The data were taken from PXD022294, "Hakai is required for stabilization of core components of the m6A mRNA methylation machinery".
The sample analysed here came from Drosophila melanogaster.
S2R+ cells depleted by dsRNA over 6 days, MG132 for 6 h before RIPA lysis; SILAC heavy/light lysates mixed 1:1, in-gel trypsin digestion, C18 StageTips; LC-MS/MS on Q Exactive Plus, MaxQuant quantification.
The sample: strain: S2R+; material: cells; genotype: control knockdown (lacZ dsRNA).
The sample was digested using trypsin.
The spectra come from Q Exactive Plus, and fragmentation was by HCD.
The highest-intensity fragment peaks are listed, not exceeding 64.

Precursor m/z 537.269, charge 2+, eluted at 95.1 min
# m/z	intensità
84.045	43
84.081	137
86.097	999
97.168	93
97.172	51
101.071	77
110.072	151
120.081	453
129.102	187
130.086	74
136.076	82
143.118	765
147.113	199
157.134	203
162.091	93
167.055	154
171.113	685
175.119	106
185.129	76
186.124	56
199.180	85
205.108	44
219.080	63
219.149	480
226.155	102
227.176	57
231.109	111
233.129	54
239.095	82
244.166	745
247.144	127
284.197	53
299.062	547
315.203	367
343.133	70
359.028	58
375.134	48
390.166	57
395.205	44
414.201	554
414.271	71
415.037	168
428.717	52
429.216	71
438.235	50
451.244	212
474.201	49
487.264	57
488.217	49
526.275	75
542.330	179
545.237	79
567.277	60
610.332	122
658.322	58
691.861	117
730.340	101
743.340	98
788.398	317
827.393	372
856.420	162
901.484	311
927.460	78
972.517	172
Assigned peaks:
84.045 → immonium E-H2O
84.081 → immonium K-NH3
101.071 → immonium Q
120.081 → immonium F
129.102 → y1-H2O
130.086 → y1-NH3
136.076 → immonium Y
147.113 → y1
219.149 → a2
247.144 → b2
390.166 → internal-PYE
414.201 → y6^2+
438.235 → y3
567.277 → y4
730.340 → y5
827.393 → y6
Candidates, best first:
  VFPYEYQK (0.99)
Modifications: none
Formula: C53H72N10O14
Theoretical neutral mass: 1072.5229 Da
Precursor neutral mass: 1072.523 Da
Order taken from the database: V1-F2, Y6-Q7